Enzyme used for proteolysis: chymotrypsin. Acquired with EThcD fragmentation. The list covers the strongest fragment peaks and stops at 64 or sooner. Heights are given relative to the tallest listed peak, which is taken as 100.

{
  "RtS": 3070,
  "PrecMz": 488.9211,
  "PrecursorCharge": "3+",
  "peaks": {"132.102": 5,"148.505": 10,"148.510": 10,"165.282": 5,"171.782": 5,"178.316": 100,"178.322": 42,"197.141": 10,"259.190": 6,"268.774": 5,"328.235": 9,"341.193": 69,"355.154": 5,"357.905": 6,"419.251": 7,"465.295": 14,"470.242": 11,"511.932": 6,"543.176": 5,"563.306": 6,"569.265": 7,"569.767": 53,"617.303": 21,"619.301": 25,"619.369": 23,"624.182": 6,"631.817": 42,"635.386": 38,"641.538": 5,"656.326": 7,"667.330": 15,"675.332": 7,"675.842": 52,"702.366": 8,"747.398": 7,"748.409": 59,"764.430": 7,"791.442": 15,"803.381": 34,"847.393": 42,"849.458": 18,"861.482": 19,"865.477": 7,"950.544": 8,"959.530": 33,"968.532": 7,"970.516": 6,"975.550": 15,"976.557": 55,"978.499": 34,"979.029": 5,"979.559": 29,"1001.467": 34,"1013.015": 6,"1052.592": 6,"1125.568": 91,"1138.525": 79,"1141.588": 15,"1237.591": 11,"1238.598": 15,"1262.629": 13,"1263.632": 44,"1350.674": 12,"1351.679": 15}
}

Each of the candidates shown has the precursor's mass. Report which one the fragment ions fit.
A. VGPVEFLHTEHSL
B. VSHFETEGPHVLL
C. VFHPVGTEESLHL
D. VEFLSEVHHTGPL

B: VSHFETEGPHVLL.

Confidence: confident, 99%
Fragment ions: z10 = 1125.568; c10 = 1138.525; c3 = 341.193; z7 = 748.409; c10^2 = 569.767; c12^2 = 675.842; z11+H = 1263.632; z11^2 = 631.817; c7 = 847.393; y6 = 635.386; c9 = 1001.467; z9 = 978.499; c11^2 = 619.301; z6 = 619.369; c5 = 617.303; z8 = 849.458; c11 iso1 = 1238.598; y10 = 1141.588; b12^2 = 667.330; c12 iso1 = 1351.679; z4 = 465.295; z11 = 1262.629; c12 = 1350.674; c11 = 1237.591; z3 = 328.235; y7 = 764.430; z12^2 = 675.332; y8 = 865.477; y1 = 132.102